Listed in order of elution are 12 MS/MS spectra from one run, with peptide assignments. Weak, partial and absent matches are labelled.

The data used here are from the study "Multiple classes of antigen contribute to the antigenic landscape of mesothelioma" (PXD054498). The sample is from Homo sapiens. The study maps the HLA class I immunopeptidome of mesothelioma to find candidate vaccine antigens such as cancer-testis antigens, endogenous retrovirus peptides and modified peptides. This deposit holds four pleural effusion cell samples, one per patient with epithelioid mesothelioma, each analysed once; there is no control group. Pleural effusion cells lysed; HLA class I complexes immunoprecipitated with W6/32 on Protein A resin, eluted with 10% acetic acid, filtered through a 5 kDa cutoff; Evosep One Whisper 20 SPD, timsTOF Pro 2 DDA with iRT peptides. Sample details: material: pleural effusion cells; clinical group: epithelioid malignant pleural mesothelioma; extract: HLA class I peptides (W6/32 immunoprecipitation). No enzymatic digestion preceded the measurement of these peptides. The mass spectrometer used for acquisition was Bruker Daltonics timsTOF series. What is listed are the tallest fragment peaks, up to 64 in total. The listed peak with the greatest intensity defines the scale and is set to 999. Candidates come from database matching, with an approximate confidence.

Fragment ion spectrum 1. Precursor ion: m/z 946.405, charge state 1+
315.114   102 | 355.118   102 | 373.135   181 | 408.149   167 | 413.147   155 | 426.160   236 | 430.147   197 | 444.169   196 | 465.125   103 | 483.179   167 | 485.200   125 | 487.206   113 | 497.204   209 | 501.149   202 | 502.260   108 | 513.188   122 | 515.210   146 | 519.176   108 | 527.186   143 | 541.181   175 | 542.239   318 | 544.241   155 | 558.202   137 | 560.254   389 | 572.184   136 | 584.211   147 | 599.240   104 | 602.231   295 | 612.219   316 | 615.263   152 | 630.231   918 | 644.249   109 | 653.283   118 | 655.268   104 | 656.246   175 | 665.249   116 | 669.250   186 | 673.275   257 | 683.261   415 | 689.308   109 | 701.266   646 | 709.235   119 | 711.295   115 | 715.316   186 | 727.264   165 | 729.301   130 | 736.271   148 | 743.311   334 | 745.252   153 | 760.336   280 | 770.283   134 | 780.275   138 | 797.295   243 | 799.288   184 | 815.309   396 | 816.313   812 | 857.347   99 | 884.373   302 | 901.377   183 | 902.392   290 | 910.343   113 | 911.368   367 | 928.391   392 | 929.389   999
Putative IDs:
- GEAEGGEANL (high)
Peak labels:
630.231: b7
701.266: b8
683.261: b8-H2O
815.309: b9
928.391: p-H2O
743.311: y8-NH3
612.219: b7-H2O
602.231: a7
760.336: y8
673.275: a8
797.295: b9-H2O
426.160: b5-H2O
444.169: b5
373.135: int(EGGE)
483.179: b6-H2O
689.308: y7

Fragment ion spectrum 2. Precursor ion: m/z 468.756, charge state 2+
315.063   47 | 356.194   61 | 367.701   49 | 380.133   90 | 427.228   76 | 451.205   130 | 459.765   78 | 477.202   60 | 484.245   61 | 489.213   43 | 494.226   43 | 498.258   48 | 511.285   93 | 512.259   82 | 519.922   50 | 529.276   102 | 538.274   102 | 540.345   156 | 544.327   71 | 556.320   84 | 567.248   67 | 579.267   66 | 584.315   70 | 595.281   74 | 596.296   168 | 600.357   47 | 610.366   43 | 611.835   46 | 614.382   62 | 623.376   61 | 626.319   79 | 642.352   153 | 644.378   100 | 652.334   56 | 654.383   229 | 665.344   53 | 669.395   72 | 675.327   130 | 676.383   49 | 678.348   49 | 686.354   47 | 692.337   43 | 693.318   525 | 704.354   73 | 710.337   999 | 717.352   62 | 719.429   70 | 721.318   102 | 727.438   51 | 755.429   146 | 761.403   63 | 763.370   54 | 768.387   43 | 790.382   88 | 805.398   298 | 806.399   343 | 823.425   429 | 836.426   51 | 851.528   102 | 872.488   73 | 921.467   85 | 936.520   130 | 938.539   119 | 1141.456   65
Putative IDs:
- LLNKANTY (high)
Peak labels:
710.337: y6
693.318: y6-NH3
823.425: y7
806.399: y7-NH3
805.398: y7-H2O
654.383: b6
596.296: y5
540.345: b5
755.429: b7
579.267: y5-NH3
727.438: a7
692.337: y6-H2O

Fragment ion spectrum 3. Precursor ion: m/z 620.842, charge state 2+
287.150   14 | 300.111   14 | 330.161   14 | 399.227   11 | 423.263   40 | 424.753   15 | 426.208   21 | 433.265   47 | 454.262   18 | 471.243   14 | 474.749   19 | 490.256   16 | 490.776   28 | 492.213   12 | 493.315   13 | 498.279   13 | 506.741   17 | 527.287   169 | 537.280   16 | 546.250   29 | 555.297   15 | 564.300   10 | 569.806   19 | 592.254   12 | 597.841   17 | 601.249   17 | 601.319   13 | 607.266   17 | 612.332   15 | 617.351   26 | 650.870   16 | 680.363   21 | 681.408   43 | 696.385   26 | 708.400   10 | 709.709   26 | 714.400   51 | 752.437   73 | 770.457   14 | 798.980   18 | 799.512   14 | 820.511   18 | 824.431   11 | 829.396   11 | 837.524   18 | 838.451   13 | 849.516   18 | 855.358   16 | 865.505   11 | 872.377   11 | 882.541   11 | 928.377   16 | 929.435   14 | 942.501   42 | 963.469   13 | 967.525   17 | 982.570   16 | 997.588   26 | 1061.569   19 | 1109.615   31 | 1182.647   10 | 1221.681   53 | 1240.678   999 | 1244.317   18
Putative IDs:
- RELQPKLDEL (fairly high)
Peak labels:
1240.678: p
527.287: b4
752.437: b6
714.400: y6
433.265: b7(2+)
1109.615: b9
490.776: b8(2+)
696.385: y6-H2O
617.351: y5
837.524: a7
454.262: int(PKLD)
424.753: b7-NH3(2+)
612.332: p-NH3(2+)
555.297: b9(2+)
471.243: y4-H2O
824.431: y7-H2O
865.505: b7
399.227: b3

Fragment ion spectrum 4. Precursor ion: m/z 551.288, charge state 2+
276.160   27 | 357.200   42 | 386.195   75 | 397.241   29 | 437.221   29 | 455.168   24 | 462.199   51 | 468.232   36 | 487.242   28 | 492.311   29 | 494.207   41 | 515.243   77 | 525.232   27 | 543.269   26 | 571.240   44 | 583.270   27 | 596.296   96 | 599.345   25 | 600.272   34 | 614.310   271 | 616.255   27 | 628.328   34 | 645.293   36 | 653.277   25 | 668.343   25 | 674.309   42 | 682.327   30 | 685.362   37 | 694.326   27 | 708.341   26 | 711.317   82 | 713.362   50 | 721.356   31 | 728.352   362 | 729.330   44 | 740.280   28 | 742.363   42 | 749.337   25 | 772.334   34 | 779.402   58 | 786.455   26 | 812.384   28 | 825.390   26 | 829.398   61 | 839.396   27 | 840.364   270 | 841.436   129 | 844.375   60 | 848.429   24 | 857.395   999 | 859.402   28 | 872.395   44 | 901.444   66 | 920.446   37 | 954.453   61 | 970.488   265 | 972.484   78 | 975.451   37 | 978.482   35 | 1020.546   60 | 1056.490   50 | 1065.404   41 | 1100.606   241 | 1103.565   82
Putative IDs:
- TVNIDADQLL (fairly high)
- KEQEVNELL (very low)
Peak labels for the leading candidate:
857.395: b8
614.310: b6
840.364: b8-NH3
970.488: b9
596.296: b6-H2O
711.317: b7-H2O
901.444: y8
829.398: a8
729.330: b7
674.309: y6
839.396: b8-H2O
543.269: b5

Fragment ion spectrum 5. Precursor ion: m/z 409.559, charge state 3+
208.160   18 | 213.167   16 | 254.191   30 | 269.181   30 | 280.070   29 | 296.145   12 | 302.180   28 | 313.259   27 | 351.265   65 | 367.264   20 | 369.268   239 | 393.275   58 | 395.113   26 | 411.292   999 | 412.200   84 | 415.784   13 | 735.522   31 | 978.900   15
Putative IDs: unassigned

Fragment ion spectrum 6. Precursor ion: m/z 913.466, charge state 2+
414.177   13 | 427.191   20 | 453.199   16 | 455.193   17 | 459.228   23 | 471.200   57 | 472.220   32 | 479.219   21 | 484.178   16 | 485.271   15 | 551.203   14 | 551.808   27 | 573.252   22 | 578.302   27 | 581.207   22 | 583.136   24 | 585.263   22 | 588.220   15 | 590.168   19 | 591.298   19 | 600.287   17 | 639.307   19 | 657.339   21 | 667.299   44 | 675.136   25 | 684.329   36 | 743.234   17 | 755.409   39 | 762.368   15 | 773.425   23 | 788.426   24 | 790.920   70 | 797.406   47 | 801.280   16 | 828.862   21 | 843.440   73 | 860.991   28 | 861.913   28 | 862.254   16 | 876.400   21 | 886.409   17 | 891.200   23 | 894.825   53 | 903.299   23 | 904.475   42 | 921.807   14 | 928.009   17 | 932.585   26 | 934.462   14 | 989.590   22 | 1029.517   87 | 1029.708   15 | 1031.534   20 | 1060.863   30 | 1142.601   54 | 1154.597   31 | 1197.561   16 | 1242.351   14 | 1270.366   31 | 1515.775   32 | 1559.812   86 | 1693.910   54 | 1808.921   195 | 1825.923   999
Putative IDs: no reliable match

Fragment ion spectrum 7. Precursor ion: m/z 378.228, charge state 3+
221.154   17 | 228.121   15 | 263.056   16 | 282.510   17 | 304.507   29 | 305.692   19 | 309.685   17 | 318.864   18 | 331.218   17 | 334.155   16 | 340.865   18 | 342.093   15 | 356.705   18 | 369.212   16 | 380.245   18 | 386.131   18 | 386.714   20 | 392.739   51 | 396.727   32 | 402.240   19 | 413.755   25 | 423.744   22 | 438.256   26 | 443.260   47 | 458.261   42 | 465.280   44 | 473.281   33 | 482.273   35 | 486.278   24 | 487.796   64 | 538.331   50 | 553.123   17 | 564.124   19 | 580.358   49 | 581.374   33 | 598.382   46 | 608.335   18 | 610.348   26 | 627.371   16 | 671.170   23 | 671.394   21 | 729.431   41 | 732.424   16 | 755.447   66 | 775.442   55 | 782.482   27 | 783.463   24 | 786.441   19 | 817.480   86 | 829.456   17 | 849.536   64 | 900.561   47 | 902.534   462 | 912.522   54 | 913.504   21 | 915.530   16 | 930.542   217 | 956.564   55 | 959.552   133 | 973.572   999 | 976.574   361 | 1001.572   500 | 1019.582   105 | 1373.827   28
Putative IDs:
- RVEPIHAVVL (medium)
Peak labels:
1001.572: b9
902.534: b8
976.574: y9
538.331: y5
443.260: b8-NH3(2+)
482.273: b4
402.240: b7(2+)
786.441: b7-NH3
732.424: b6

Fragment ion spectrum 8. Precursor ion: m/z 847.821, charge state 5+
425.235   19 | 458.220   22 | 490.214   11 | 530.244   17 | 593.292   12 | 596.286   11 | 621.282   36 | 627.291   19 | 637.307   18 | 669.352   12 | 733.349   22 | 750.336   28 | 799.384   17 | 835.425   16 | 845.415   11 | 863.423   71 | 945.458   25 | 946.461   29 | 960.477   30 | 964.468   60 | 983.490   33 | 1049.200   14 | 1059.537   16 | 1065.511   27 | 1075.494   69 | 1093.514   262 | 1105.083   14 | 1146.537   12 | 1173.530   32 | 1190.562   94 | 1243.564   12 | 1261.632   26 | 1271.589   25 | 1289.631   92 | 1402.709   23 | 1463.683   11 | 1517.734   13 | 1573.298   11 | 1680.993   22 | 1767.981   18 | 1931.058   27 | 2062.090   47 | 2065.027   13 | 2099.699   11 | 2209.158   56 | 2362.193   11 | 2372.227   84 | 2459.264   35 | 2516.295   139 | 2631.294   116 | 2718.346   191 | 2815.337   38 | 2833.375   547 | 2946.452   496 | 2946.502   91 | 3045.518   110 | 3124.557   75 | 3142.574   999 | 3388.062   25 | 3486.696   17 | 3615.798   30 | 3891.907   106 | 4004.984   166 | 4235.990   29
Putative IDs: none found

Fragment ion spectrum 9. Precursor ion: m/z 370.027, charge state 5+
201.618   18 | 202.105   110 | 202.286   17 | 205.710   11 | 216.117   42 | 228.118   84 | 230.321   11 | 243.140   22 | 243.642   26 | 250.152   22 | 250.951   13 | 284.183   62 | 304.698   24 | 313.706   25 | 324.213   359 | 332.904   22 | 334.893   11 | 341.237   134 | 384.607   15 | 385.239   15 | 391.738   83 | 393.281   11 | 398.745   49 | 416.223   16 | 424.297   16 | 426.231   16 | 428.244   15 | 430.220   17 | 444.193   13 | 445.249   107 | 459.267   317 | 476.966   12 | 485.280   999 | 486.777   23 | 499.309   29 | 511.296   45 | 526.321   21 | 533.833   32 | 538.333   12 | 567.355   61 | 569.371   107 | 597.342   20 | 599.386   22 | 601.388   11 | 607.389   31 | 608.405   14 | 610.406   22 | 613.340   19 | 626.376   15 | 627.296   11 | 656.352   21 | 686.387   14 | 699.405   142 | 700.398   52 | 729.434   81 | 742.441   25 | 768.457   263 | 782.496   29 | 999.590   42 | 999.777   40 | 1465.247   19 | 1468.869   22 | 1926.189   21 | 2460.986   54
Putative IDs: unassigned

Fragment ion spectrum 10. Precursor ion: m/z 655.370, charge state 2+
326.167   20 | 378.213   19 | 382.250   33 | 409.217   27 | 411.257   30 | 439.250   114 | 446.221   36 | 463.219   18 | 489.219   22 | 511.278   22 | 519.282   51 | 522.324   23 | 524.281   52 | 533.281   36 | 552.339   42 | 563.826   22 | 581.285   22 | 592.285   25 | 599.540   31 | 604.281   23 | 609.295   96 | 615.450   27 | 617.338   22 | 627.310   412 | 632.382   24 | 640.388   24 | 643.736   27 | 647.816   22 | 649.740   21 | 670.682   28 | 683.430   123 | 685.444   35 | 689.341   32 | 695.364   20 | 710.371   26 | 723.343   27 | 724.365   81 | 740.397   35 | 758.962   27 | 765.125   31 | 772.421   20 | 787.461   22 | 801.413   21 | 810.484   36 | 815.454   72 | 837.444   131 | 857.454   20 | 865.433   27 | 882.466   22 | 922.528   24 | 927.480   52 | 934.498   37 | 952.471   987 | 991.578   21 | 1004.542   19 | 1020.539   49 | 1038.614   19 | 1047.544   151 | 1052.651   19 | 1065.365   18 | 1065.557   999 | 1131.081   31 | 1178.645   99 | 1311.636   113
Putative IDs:
- KTFSYPLDLLL (fairly high)
Peak labels:
1065.557: b9
952.471: b8
627.310: b5
1047.544: b9-H2O
837.444: b7
683.430: y6
439.250: int(PLDL)
1178.645: b10
609.295: b5-H2O
724.365: b6
524.281: b9-H2O(2+)
552.339: int(PLDLL)
533.281: b9(2+)
326.167: int(PLD)

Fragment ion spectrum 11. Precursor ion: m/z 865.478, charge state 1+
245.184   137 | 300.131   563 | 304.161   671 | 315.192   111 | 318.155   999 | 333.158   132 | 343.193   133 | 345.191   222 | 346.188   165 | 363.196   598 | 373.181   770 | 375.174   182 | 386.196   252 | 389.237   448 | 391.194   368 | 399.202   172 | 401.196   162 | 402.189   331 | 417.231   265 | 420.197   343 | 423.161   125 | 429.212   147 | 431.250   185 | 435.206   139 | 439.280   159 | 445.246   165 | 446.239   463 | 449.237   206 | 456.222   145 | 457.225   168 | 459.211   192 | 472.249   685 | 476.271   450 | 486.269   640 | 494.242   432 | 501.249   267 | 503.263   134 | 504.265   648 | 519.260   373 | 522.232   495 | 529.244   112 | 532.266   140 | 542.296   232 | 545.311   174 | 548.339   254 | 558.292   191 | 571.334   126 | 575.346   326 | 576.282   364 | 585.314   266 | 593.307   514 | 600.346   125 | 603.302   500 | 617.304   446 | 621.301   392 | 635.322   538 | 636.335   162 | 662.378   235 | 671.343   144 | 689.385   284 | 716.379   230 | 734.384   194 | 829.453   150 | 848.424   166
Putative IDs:
- VMSVGFLL (medium)
- GLM(+15.99)VFGLL (very low)
Peak labels for the leading candidate:
593.307: a6
621.301: b6
548.339: y5
716.379: b7-H2O
734.384: b7
399.202: b4-H2O
456.222: b5-H2O
245.184: y2

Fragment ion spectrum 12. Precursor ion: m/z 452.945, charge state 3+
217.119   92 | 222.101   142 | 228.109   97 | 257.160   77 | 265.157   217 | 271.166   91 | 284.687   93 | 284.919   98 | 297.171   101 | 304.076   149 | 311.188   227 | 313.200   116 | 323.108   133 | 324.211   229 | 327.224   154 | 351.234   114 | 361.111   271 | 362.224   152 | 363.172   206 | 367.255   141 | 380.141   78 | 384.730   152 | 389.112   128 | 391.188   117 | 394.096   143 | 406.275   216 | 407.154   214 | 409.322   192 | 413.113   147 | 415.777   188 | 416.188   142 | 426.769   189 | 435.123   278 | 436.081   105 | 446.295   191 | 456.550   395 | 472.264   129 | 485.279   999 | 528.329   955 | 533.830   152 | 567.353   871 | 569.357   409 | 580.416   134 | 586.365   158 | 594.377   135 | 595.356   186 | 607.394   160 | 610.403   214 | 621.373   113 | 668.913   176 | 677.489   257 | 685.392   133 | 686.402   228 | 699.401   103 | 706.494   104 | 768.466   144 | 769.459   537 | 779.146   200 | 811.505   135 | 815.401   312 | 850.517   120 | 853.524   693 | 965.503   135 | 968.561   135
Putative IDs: unidentified